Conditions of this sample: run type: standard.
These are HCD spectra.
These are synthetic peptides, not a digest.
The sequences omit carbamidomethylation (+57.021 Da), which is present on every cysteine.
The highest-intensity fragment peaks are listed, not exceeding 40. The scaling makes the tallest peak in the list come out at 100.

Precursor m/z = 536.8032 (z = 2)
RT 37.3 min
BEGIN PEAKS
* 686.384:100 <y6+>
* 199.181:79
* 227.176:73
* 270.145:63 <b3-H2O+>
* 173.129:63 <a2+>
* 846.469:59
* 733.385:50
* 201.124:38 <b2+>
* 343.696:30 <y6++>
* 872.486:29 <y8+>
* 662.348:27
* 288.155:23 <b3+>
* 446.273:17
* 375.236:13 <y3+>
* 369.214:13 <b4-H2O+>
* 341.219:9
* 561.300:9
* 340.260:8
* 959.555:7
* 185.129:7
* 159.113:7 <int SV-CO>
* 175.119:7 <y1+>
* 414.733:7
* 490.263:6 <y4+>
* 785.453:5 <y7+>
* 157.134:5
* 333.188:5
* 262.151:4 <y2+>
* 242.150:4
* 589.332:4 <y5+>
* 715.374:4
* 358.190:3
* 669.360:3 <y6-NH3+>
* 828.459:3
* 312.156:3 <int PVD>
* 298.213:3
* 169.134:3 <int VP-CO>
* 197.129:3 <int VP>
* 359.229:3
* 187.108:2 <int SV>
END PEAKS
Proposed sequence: SLSVPVDLSR, firm
Chemical formula: C46H81N13O16; Matched intensity: 52%
Probably co-isolated: ILIATDLASR (2+, m/z 536.82): 227.176 [b2+], 333.188 [y3+], 340.260 [b3+], 446.273 [y4+], 561.300 [y5+], 662.348 [y6+], 733.385 [y7+], 846.469 [y8+], 959.555 [y9+]